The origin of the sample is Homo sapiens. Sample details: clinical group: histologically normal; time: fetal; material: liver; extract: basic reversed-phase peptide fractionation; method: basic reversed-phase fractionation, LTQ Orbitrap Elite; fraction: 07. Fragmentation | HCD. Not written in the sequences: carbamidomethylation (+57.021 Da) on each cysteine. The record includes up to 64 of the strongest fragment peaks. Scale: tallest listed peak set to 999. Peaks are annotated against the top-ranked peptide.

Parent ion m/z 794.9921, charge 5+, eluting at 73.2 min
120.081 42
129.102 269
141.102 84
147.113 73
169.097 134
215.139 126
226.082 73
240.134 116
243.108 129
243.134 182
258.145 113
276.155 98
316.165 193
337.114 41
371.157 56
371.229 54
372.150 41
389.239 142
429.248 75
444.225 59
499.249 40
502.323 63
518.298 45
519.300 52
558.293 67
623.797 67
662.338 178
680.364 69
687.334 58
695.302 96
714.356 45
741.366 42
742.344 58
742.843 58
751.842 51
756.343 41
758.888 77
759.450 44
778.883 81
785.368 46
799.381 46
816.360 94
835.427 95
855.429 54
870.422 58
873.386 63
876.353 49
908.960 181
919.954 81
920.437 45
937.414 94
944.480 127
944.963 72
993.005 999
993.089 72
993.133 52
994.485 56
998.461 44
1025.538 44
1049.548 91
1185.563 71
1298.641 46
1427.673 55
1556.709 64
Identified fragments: 120.081 = F immonium, 129.102 = y1-H2O, 141.102 = PA-CO internal, 147.113 = y1, 169.097 = PA internal, 215.139 = a2, 243.108 = NQ internal, 243.134 = b2, 258.145 = y2-H2O, 276.155 = y2, 316.165 = PAF internal, 371.157 = PTGD internal, 371.229 = b3, 372.150 = ENQ internal, 389.239 = y3, 429.248 = LPAF internal, 502.323 = y4, 558.293 = PAFLE internal, 662.338 = y16^3, 687.334 = PAFLEE internal, 695.302 = b13^2, 714.356 = y11^2, 742.843 = b14-H2O^2, 751.842 = b14^2, 778.883 = y12^2, 816.360 = b15^2, 835.427 = y13^2, 870.422 = b8, 873.386 = b16^2, 908.960 = y14^2, 937.414 = b17^2, 944.480 = y15^2, 993.005 = y16^2, 1049.548 = y17^2
Top candidate: IEKPTGDEQSSGCLENQLPAFLEELCHEKEILEK 99%
Modifications: only the fixed ones
Chemical formula: C170H272N44O61S2
Calculated mass: 3969.8976 Da
Precursor error: +6.7 ppm
Bonds covered: 18 of 33
From protein: Alpha-fetoprotein (AFP, P02771)
Residues: 74-107
Taxon: Homo sapiens
Observed mass: 3969.924 Da